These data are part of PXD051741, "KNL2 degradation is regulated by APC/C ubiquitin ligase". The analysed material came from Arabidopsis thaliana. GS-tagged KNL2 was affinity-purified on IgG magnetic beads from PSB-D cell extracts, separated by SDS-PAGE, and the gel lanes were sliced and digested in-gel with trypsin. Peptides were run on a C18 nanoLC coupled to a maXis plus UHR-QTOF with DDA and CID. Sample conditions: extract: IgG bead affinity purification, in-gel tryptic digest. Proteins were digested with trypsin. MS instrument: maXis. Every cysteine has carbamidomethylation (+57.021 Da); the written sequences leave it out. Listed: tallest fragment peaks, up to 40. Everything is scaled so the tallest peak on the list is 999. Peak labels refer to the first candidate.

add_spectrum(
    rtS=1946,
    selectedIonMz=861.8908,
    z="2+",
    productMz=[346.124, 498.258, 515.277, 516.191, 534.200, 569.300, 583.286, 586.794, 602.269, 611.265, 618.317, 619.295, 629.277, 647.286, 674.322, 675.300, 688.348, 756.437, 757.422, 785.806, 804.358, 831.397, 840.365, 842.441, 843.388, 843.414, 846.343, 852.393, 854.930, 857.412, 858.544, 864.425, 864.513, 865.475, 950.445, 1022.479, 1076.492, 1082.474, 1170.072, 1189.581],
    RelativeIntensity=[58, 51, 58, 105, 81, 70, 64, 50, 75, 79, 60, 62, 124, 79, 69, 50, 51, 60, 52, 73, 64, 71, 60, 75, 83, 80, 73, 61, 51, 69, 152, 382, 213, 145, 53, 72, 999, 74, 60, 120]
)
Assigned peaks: 1076.492 [y10], 864.425 [y8], 629.277 [b6-18], 1189.581 [y11], 516.191 [b5-18], 534.200 [b5], 647.286 [b6], 619.295 [a6], 346.124 [b3]
What it could be:
* TEDTSLPDSSAEM[+15.9949]VPK, probability 90%
Modifications: oxidation on M13
Elemental formula: C70H115N17O31S
Matched intensity: 46%
Stretches of unproven order: T1-D3, T4-S5, P7-D8, S9-K16